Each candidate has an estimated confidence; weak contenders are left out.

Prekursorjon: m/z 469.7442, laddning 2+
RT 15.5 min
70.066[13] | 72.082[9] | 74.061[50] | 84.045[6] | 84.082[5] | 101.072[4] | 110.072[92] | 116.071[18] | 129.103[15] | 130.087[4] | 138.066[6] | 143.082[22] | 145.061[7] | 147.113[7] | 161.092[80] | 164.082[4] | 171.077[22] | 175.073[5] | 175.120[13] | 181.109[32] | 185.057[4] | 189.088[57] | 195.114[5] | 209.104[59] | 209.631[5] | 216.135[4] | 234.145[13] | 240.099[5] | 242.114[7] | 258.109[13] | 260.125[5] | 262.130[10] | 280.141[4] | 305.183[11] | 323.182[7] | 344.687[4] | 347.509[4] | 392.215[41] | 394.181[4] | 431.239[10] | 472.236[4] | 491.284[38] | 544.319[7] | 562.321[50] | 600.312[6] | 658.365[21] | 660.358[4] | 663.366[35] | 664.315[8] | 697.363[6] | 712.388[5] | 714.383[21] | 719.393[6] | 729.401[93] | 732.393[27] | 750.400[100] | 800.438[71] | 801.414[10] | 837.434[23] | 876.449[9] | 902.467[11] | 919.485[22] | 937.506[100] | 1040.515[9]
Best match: TSSTAVSASK 99%
Precursor error: +2.3 ppm; Backbone bonds with an ion: 9 of 9; Organism: Homo sapiens; Residues whose order the peaks leave open: none
Labelled peaks:
72.082: imm V
74.061: a1
84.082: imm K-17
129.103: y1-18
130.087: y1-17
147.113: y1
161.092: a2
171.077: b2-18
175.073: internal SS
189.088: b2
216.135: y2-18
234.145: y2
242.114: internal STA-18
258.109: b3-18
260.125: internal STA
305.183: y3
323.182: y7-18^2
392.215: y4
491.284: y5
562.321: y6
663.366: y7
732.393: y8-18
750.400: y8
837.434: y9
Probably co-isolated: HAANLAGQR, 2+, precursor 469.25. Ions: y1 175.120, b2 209.104, b3 280.141, b4 394.181, y4 431.239, y5 544.319, y6 658.365, y7 729.401, y8 800.438

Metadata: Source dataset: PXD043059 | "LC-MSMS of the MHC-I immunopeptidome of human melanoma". Species: Homo sapiens. Recorded for this sample: extract: MHC class I immunoprecipitated peptides. No enzymatic digestion preceded the measurement of these peptides. Instrument | orbitrap.